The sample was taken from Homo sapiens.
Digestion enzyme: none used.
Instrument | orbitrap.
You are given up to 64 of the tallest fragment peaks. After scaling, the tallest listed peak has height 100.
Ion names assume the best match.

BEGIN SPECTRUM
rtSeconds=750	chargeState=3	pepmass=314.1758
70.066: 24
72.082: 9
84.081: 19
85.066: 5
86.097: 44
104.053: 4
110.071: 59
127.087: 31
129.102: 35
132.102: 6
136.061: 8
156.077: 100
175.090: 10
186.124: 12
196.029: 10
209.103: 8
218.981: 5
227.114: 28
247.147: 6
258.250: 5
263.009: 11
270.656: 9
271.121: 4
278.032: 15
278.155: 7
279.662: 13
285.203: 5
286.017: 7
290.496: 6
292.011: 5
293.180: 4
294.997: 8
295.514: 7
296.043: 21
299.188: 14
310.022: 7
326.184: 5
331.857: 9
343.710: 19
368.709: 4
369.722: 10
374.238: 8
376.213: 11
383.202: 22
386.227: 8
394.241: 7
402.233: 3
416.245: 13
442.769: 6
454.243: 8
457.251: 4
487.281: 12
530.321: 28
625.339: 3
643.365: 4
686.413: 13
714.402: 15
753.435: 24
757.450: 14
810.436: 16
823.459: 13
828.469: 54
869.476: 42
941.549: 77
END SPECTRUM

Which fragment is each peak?
156.077 -> y(1) +H, 227.114 -> y(2) +A, 326.184 -> y(3) +V, 383.202 -> y(4) +G, 454.243 -> y(5) +A, 369.722 -> y(7)++ +RK, 869.476 -> y(8) +M, 290.496 -> y(8)+++, 487.281 -> b(4), 279.662 -> b(5)++ +A, 714.402 -> b(7) +GV, 209.103 -> y(2)-H2O, 270.656 -> b(5)-H2O++, 175.090 -> a(2), 686.413 -> a(7), 416.245 -> int MRK, 72.082 -> imm. V, 84.081 -> imm. K-NH3, 104.053 -> imm. M, 110.071 -> imm. H

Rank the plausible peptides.
  AMRKAGVAH (99%)